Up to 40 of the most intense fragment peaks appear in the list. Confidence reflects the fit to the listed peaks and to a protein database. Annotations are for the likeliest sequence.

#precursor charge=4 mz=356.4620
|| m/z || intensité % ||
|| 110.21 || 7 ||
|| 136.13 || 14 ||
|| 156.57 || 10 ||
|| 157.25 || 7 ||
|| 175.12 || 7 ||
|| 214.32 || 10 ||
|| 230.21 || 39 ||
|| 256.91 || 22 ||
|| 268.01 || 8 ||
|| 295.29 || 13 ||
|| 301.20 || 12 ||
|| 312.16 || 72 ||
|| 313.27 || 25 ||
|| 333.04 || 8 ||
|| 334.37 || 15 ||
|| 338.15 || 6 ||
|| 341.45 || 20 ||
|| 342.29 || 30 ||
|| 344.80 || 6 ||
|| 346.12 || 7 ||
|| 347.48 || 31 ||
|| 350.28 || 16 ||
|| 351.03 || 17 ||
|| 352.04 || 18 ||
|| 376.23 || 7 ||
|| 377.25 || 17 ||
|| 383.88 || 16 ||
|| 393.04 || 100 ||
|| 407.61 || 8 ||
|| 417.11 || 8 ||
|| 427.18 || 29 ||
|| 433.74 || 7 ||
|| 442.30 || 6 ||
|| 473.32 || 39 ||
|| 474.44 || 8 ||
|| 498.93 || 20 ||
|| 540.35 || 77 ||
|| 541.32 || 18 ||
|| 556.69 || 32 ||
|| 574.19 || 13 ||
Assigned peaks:
imm(H)	110.21
imm(Y)	136.13
y2++	156.57
y1	175.12
y3++	214.32
y5+++ or y2-NH3	295.29
y2	312.16
parent-H2O++++	352.04
b1	377.25
y4++	393.04
b6+++	417.11
y3	427.18
y5++	442.30
b4++	498.93
b2	540.35
b2 iso1	541.32
b5++	556.69
Peptide matches:
  [+229.1629]-FYVK[+229.1629]DHR, very strong
Modified residues: a TMT 6/10/11-plex tag on the N-terminus and a TMT 6/10/11-plex tag on K4
Elemental formula: C61[13C]8H105N15[15N]2O15
Calculated monoisotopic mass: 1421.8185 Da
Explained intensity: 55%
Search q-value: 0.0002
Taxon: Homo sapiens

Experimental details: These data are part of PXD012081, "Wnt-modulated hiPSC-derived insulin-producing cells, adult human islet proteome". The sample was obtained from Homo sapiens. The protease here was trypsin. These are CID spectra acquired on Orbitrap Fusion. Fragment m/z values are accurate only to about 0.5.